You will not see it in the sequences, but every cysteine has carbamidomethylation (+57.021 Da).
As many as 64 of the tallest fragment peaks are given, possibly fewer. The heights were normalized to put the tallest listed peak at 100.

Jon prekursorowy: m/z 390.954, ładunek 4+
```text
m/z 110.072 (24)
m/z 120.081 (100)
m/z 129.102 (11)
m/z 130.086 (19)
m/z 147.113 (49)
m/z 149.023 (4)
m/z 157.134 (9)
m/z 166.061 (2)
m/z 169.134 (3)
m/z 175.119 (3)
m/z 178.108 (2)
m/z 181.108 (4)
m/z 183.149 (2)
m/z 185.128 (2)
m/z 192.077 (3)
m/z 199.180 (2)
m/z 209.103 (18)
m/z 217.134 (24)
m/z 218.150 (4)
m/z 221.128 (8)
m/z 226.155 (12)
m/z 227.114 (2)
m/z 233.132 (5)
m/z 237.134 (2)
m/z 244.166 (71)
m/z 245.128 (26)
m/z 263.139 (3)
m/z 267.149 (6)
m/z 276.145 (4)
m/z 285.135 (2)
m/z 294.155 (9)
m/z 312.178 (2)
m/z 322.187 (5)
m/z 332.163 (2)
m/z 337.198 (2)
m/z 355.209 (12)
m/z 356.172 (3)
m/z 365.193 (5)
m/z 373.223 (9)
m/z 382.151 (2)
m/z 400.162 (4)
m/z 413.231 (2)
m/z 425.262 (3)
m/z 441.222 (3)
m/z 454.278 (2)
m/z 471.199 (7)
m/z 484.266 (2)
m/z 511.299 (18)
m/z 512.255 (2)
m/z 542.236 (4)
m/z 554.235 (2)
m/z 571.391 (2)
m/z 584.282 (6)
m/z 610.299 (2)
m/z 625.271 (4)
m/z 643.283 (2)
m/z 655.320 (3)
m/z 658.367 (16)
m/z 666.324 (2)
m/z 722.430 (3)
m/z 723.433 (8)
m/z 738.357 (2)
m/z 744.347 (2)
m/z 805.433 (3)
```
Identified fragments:
ion	m/z
y1 +K	147.113
y2 +A	218.150
y3 +H	355.209
y3²⁺	178.108
y4 +V	454.278
y5 +G	511.299
y6 +F	658.367
y7 +F	805.433
b2 +LA	185.128
b3 +H	322.187
b5 +FD	584.282
b6 +A	655.320
y1-H2O	129.102
y1-NH3	130.086
y3-H2O	337.198
b7-H2O	738.357
a2	157.134
internal AH-CO	181.108
internal AH	209.103
internal VH	237.134
internal HF	285.135
internal GVH	294.155
internal AHF	356.172
internal GVHA	365.193
internal HFD	400.162
internal FGVH	441.222
internal AHFD	471.199
immonium H	110.072
immonium F	120.081
Suggested sequence: LAHFDATFFGVHAK - 99%
Modifications: none
Chemical formula: C75H105N19O18
Theoretical neutral mass: 1559.7885 Da
Matched intensity: 60%
Cleavages seen: 11 of 13
Termini: one end was not made by the enzyme

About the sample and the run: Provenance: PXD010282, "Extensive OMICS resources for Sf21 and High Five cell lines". Organisms in this study: Spodoptera frugiperda and Trichoplusia ni. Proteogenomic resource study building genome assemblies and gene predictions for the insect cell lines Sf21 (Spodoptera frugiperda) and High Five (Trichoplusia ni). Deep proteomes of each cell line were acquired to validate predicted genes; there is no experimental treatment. Sample conditions: strain: Sf21; material: cells; extract: tryptic peptides, high pH reversed-phase prefractionated; method: MaxQuant Andromeda peak list, HCD FTMS. Peptides were produced with trypsin as the protease. The software merged each recognised isotope cluster into one peak at charge 1.